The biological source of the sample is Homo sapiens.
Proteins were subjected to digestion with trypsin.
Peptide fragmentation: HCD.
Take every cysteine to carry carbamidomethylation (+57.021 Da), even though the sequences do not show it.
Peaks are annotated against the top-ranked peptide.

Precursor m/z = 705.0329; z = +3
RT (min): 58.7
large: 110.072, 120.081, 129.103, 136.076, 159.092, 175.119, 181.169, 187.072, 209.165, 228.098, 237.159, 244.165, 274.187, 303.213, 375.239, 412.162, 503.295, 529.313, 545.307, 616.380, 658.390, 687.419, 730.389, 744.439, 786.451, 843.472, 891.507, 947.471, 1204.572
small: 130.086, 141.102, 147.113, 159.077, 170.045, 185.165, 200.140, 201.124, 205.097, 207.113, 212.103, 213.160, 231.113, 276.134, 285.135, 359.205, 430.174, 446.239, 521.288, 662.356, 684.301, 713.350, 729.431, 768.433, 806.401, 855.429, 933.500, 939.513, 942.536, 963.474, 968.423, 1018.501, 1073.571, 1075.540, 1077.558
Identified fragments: {"y1": 175.119, "y2": 274.187, "y3": 375.239, "y4": 503.295, "y5": 616.380, "y6": 687.419, "y7": 744.439, "y8": 891.507, "b2-H2O": 237.159, "b4-H2O": 521.288, "b9-H2O": 947.471, "b11-H2O": 1075.540, "b12-H2O": 1204.572, "internal GE-CO": 159.077, "internal GE": 187.072, "internal TV": 201.124, "internal FG": 205.097, "internal PN": 212.103, "internal FGA": 276.134, "internal FH": 285.135, "imm H": 110.072, "imm F": 120.081}
Candidate peptides:
- [+42.0106]-VLFHPNSGAAGEFGALQTVR 0.90
Elemental formula: C95H145N27O28; Error: +0.8 ppm; Protein: Arylsulfatase G (ARSG, Q96EG1); Position in protein: 405-424; Organism: Homo sapiens; Order taken from the database: V1-E12